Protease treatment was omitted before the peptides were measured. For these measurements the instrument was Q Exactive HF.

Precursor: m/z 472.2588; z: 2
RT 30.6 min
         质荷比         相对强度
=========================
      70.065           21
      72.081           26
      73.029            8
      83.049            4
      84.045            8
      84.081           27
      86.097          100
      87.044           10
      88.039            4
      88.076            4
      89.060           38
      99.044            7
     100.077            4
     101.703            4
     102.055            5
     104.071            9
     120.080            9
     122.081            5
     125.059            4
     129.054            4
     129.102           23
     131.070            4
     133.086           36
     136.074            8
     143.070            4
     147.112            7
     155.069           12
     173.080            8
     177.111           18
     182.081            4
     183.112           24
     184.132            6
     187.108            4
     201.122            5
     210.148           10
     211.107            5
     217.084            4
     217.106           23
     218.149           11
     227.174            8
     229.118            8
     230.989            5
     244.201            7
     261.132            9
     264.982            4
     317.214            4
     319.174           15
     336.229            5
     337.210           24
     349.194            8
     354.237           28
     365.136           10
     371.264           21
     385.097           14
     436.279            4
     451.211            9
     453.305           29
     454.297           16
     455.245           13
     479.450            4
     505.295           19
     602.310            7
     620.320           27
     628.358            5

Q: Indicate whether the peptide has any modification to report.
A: Modified: yes (cyclisation to pyroglutamate on the N-terminus).

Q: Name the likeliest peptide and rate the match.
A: {"[Gln->pyro-Glu]-QVLDTSVAK": "99%"}

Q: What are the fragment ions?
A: 147.112 is y1+ | 218.149 is y2+ | 317.214 is y3+ | 505.295 is y5+ | 620.320 is y6+ | 211.107 is b2+ | 129.102 is y1-H2O+ | 201.122 is y2-NH3+ | 602.310 is y6-H2O+ | 84.045 is a1+ | 183.112 is a2+ | 72.081 is imm. V | 84.081 is imm. K-NH3 | 86.097 is imm. L/I | 88.039 is imm. D